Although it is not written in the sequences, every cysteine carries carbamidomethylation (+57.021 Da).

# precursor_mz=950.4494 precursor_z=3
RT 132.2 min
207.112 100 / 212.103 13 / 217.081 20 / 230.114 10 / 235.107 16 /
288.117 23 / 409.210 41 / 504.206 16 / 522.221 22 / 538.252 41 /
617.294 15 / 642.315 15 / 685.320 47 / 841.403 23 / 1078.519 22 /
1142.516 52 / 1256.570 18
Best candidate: SFSEALDTTQTIIWNGPM(+15.99)GVFEFDK
Match probability: 90%
Formula: C129H189N29O42S; Cleavages seen: 8 of 24; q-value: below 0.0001; Measured neutral mass: 2848.326 Da; Residues whose order the peaks leave open: S1-F2, S3-A5, L6-W14, G16-M18, G19-V20, F23-K25
Assignments:
207.112 a_2
212.103 int TQ-H2O
217.081 int SE
230.114 int TQ
235.107 b_2
409.210 y_3
504.206 b_5-H2O
522.221 b_5
538.252 y_4
617.294 b_6-H2O
685.320 y_5
841.403 y_7
1078.519 y_10-CH4SO
1142.516 y_10
1256.570 y_11

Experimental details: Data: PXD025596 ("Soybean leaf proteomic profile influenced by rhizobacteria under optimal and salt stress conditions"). Derived from Glycine max. Conditions of this sample: material: leaf; setting: growth chamber, vermiculite; time: 28 days after planting. Protease used: trypsin. Mass spectrometer used: Q Exactive HF.